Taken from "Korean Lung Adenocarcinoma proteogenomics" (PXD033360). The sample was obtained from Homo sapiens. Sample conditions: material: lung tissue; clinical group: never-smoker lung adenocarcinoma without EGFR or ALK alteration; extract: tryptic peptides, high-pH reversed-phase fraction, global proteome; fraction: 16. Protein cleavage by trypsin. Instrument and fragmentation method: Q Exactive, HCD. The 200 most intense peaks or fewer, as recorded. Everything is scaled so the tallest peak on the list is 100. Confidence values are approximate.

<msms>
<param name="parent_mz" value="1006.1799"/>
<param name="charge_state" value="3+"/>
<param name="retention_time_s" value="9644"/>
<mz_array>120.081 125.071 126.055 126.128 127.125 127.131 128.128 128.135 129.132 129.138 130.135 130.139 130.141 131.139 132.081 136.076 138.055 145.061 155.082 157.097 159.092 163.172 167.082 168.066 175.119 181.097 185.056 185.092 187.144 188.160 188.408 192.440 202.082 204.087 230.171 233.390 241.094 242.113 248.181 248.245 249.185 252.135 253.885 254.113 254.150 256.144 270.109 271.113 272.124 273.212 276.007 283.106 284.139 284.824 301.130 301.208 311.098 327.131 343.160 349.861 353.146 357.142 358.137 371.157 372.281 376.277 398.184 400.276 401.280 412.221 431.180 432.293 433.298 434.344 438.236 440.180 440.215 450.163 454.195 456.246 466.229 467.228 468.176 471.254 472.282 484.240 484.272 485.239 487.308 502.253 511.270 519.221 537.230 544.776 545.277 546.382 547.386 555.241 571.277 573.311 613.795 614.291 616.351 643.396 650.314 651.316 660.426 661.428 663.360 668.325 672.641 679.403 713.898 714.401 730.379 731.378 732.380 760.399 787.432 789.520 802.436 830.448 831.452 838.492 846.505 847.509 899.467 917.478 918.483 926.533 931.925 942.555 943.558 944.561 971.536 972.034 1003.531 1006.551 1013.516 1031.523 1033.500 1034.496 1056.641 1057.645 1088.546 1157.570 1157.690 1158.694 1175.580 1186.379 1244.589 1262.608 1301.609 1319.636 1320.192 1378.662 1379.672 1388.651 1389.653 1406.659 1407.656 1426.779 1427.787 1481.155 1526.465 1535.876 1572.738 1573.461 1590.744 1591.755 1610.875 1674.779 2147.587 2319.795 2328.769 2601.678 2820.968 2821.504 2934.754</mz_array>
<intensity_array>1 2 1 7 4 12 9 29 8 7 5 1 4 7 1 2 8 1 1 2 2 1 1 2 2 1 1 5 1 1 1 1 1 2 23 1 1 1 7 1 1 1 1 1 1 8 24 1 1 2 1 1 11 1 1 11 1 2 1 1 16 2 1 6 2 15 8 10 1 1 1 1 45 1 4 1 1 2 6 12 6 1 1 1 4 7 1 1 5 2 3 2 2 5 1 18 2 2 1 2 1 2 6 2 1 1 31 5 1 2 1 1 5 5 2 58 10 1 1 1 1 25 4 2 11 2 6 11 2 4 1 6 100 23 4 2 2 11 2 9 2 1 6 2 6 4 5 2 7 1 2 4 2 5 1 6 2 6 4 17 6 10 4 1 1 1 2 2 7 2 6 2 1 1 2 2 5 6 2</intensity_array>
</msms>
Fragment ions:
ion	m/z
y1 +K[TMT6plex]	376.277
y2 +G	433.298
y3 +L	546.382
y4 +N	660.426
y5 +W	846.505
y6 +P	943.558
y6²⁺	472.282
y7 +L	1056.641
y8 +T	1157.690
y11 +PGD	1426.779
y11²⁺	713.898
y13 +PS	1610.875
b1 +[TMT6plex]-A	301.208
b2 +V	400.276
b3 +S	487.308
b4 +E	616.351
b5 +D	731.378
b6 +V	830.448
b7 +S	917.478
b8 +N	1031.523
b9 +G	1088.546
b10 +S	1175.580
b11 +S	1262.608
b12 +G	1319.636
b13 +S	1406.659
b15 +PS	1590.744
y4-NH3	643.396
y6-NH3	926.533
b7-H2O	899.467
b8-H2O	1013.516
b10-H2O	1157.570
b11-H2O	1244.589
b12-H2O	1301.609
b13-H2O	1388.651
b15-H2O	1572.738
a1	273.212
a2	372.281
a8	1003.531
a13	1378.662
int. GS	145.061
int. PG	155.082
int. SP-CO	157.097
int. SP-H2O	167.082
int. SP	185.092
int. SN	202.082
int. GSP	242.113
int. SPS-H2O	254.113
int. PW-CO	256.144
int. PGD	270.109
int. SPS	272.124
int. PW	284.139
int. WN	301.130
int. SPGD	357.142
int. PGDT	371.157
int. PWN	398.184
int. VSED	431.180
int. PSPGD	454.195
int. PGDTL	484.240
int. LPWN	511.270
int. PSPGDT	555.241
imm(W)	159.092
intact tag	230.171
reporter	126.128
reporter	127.125
reporter	127.131
reporter	128.128
reporter	128.135
reporter	129.132
reporter	129.138
reporter	130.135
reporter	130.139
reporter	130.141
reporter	131.139
int. PGD M+1	271.113
b2 M+1	401.280
y3 M+1	547.386
y4 M+1	661.428
y11²⁺ M+1	714.401
b5 M+1	732.380
b6 M+1	831.452
y5 M+1	847.509
b7 M+1	918.483
y6 M+1	944.561
y7 M+1	1057.645
y8 M+1	1158.694
a13 M+1	1379.672
b13-H2O M+1	1389.653
b13 M+1	1407.656
y11 M+1	1427.787
b15 M+1	1591.755
Call: [TMT6plex]-AVSEDVSNGSSGSPSPGDTLPWNLGK[TMT6plex]
Certainty: 99%
Matched intensity: 80% | Cleavages seen: 22 of 25 | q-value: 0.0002